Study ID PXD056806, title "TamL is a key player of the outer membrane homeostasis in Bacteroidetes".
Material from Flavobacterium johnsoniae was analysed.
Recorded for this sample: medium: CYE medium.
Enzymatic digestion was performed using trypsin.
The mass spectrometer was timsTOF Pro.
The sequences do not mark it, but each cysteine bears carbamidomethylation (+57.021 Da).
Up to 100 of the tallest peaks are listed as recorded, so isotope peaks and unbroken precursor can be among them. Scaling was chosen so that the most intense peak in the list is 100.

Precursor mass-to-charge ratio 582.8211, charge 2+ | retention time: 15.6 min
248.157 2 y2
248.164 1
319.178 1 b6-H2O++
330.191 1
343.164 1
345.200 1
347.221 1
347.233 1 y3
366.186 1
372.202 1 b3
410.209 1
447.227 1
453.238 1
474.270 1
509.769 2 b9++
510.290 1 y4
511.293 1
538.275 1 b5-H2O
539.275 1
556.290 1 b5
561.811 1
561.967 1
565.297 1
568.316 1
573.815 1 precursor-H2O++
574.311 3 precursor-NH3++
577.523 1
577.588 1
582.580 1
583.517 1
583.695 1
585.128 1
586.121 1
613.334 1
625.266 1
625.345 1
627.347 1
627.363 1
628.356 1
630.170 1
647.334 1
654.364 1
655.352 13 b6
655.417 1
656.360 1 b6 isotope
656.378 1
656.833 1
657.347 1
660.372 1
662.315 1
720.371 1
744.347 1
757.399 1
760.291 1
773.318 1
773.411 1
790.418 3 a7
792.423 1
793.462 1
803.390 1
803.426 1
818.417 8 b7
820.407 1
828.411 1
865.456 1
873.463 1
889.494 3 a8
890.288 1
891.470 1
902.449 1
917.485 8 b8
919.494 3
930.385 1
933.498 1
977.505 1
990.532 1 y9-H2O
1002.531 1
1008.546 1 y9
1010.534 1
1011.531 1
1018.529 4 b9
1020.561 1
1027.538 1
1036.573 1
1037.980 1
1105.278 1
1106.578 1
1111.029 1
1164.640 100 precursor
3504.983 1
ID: RNTPSVYVTK, very high
Theoretical neutral mass: 1163.6299 Da
Share of listed intensity explained: 80%
Bonds covered: 7 of 9
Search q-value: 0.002
Measured neutral mass: 1163.628 Da
Specificity: one end was not made by the enzyme
Residues whose order the peaks leave open: N2-T3, P4-S5